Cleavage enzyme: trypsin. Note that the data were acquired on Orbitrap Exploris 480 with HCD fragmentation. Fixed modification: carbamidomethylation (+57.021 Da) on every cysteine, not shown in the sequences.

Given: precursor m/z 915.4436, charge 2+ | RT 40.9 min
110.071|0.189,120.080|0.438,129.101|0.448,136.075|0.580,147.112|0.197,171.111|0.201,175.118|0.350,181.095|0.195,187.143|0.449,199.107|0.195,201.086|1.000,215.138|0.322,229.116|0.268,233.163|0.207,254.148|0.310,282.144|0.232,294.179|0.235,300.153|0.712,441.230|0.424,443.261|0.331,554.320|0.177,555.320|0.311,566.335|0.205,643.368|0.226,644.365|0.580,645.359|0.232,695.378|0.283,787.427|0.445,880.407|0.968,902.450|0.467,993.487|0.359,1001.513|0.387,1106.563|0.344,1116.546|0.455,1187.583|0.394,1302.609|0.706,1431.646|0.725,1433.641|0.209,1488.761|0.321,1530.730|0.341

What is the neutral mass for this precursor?
1828.873 Da, from (m/z − 1.00728) × 2.

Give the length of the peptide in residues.
Number of residues: 17.

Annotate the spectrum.
y(1) 175.118
y(5) 645.359
y(7) 787.427
y(8) 902.450
y(9) 1001.513
y(10) 1116.546
y(11) 1187.583
y(12) 1302.609
y(13) 1431.646
y(14) 1530.730
b(2) 201.086
b(3) 300.153
b(3)-H2O 282.144
int. AV 171.111
int. VE 229.116

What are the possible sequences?
EAVVEDADVDAAVEELR (99%)

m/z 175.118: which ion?
The ion at m/z 175.118 is y(1), corresponding to the last residue (R), charge 1+.